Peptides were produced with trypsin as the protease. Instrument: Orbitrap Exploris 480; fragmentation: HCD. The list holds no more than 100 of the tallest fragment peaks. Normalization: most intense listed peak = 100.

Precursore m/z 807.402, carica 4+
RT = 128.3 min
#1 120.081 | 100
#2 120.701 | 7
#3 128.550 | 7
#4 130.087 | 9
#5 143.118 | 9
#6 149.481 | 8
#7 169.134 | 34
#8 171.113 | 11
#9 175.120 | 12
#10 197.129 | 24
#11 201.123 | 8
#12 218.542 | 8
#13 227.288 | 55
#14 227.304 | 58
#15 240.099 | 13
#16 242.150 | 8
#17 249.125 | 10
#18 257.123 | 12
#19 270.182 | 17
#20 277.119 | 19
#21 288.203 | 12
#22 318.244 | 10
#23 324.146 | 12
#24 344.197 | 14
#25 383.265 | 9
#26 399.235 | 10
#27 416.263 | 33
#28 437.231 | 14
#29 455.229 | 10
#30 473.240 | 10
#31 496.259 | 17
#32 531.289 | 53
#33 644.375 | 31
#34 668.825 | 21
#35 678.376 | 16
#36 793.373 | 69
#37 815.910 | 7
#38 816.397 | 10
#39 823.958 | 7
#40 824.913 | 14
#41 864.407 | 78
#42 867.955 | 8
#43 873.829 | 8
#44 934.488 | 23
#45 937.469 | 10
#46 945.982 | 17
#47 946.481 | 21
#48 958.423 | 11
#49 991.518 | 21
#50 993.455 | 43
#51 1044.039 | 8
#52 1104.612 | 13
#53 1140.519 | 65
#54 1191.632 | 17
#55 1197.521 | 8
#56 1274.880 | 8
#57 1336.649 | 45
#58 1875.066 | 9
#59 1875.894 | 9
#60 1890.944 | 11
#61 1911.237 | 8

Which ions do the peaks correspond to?
| m/z | ion |
|---|---|
| 175.120 | y(1) |
| 288.203 | y(2) |
| 416.263 | y(3) |
| 531.289 | y(4) |
| 644.375 | y(5) |
| 793.373 | y(6) |
| 864.407 | y(7) |
| 993.455 | y(8) |
| 1140.519 | y(9) |
| 1336.649 | y(11) |
| 668.825 | y(11)^2+ |
| 324.146 | b(2) |
| 437.231 | b(3) |
| 678.376 | b(5) |
| 934.488 | b(7) |
| 991.518 | b(8) |
| 496.259 | b(8)^2+ |
| 1104.612 | b(9) |
| 1191.632 | b(10) |
| 824.913 | b(15)^2+ |
| 1890.944 | b(17) |
| 945.982 | b(17)^2+ |
| 1044.039 | b(19)^2+ |
| 399.235 | y(3)-NH3 |
| 815.910 | b(15)-H2O^2+ |
| 816.397 | b(15)-NH3^2+ |
| 937.469 | b(17)-NH3^2+ |
| 143.118 | int. GL-CO |
| 169.134 | int. PV-CO |
| 171.113 | int. GL |
| 197.129 | int. PV |
| 201.123 | int. LS |
| 242.150 | int. LQ |
| 249.125 | int. FE-CO |
| 257.123 | int. QQ |
| 277.119 | int. FE |
| 344.197 | int. PVF |
| 473.240 | int. EPVF |
| 120.081 | immonium F |
| 946.481 | b(17)^2+ 13C |

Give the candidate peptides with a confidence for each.
WHLLQQQGLSGSQQGLEPVFEAC[Methylthio]LDQLR, probability 0.99

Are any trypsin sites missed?
None were missed.

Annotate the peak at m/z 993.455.
The identity of the m/z 993.455 peak is y(8): the last 8 residues (EACLDQLR), charge 1+.

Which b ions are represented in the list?
b2, b3, b5, b7, b8, b9, b10, b15, b17 and b19.

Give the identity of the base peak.
The peak at m/z 120.081 comes from immonium F, that is, the immonium ion of phenylalanine.